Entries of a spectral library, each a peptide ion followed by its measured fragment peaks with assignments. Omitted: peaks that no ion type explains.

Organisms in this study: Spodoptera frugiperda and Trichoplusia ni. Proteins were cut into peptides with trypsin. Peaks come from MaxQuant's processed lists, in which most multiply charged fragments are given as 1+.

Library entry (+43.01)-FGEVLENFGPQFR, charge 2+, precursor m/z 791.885
Mz 120.081; rel_int 7; ion Imm-F
Mz 163.086; rel_int 9; ion a1
Mz 175.119; rel_int 16; ion y1
Mz 187.072; rel_int 5; ion GE internal
Mz 191.081; rel_int 8; ion b1
Mz 248.103; rel_int 19; ion b2
Mz 286.140; rel_int 17; ion GEV internal
Mz 377.146; rel_int 54; ion b3
Mz 399.224; rel_int 10; ion GEVL internal
Mz 476.218; rel_int 31; ion b4
Mz 547.300; rel_int 20; ion y4
Mz 604.319; rel_int 46; ion y5
Mz 751.386; rel_int 20; ion y6
Mz 865.433; rel_int 37; ion y7
Mz 994.474; rel_int 72; ion y8
Mz 1107.561; rel_int 100; ion y9
Mz 1206.621; rel_int 35; ion y10
Assignment confidence: probable

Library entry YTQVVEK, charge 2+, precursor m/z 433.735
Mz 129.102; rel_int 8; ion y1-H2O
Mz 130.086; rel_int 4; ion y1-NH3
Mz 136.076; rel_int 100; ion Imm-Y
Mz 147.113; rel_int 14; ion y1
Mz 200.138; rel_int 2; ion QV-CO internal
Mz 228.135; rel_int 4; ion QV internal
Mz 229.119; rel_int 2; ion VE internal
Mz 230.114; rel_int 12; ion TQ internal
Mz 237.123; rel_int 24; ion a2
Mz 258.145; rel_int 13; ion y2-H2O
Mz 265.118; rel_int 4; ion b2
Mz 276.156; rel_int 15; ion y2
Mz 311.174; rel_int 3; ion TQV-H2O internal
Mz 327.206; rel_int 4; ion QVV internal
Mz 329.182; rel_int 11; ion TQV internal
Mz 375.224; rel_int 19; ion y3
Mz 474.291; rel_int 15; ion y4
Mz 584.342; rel_int 5; ion y5-H2O
Mz 585.331; rel_int 15; ion y5-NH3
Mz 602.353; rel_int 20; ion y5
Mz 703.399; rel_int 42; ion y6
Assignment confidence: secure

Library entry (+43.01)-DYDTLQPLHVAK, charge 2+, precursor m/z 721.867
Mz 129.102; rel_int 5; ion y1-H2O
Mz 131.045; rel_int 3; ion a1
Mz 136.076; rel_int 41; ion Imm-Y
Mz 147.112; rel_int 8; ion y1
Mz 159.040; rel_int 6; ion b1
Mz 217.081; rel_int 5; ion DT internal
Mz 218.151; rel_int 11; ion y2
Mz 237.134; rel_int 7; ion HV internal
Mz 251.103; rel_int 13; ion YD-CO internal
Mz 279.098; rel_int 26; ion YD internal
Mz 317.219; rel_int 8; ion y3
Mz 322.103; rel_int 12; ion b2
Mz 348.204; rel_int 15; ion PLH internal
Mz 362.135; rel_int 10; ion YDT-H2O internal
Mz 380.145; rel_int 9; ion YDT internal
Mz 437.130; rel_int 13; ion b3
Mz 447.272; rel_int 10; ion PLHV internal
Mz 454.280; rel_int 21; ion y4
Mz 518.309; rel_int 8; ion PLHVA internal
Mz 520.168; rel_int 31; ion b4-H2O
Mz 538.178; rel_int 21; ion b4
Mz 567.363; rel_int 2; ion y5
Mz 633.252; rel_int 9; ion b5-H2O
Mz 634.344; rel_int 14; ion y11-NH3^2+
Mz 651.263; rel_int 3; ion b5
Mz 664.415; rel_int 100; ion y6
Mz 775.445; rel_int 44; ion y7-NH3
Mz 792.473; rel_int 12; ion y7
Mz 905.559; rel_int 27; ion y8
Mz 1006.607; rel_int 18; ion y9
Mz 1121.634; rel_int 20; ion y10
Assignment confidence: probable